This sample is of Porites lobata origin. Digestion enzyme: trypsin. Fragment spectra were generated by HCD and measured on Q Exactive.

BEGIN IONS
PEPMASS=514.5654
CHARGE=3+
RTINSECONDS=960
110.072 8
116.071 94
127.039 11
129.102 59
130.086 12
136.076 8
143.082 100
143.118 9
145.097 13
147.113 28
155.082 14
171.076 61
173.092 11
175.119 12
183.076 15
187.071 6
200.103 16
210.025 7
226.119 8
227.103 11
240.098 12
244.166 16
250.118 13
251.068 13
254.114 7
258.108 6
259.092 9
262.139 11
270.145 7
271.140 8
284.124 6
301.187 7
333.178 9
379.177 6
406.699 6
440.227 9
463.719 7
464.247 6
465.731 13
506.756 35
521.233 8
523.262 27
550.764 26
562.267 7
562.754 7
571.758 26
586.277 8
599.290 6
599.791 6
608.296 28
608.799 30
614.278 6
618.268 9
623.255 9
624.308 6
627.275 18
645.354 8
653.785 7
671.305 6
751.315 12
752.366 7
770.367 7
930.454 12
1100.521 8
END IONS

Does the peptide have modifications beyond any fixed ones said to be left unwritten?
No, nothing to report.

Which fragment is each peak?
147.113 -> y1 +K, 262.139 -> y2 +D, 333.178 -> y3 +A, 406.699 -> y7 2+, 463.719 -> y8 2+ +N, 521.233 -> y9 2+ +D, 571.758 -> y10 2+ +T, 671.305 -> y12 2+ +AQ, 129.102 -> y1-H2O, 130.086 -> y1-NH3, 562.754 -> y10-H2O 2+, 627.275 -> y11-NH3 2+, 183.076 -> b2-H2O, 254.114 -> b3-H2O, 173.092 -> a2, 110.072 -> immonium H

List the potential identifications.
1) EAAQTDNHDQVADK: 99%

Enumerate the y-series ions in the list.
y1, y2, y3, y7, y8, y9, y10 and y12.

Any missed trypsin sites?
Missed sites: 0.

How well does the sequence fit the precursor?
Computed m/z 514.5657, giving -0.7 ppm error.

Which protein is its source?
RING-type E3 ubiquitin transferase (PLOB_00012012, A0ABN8QYM6), residues 230 to 243.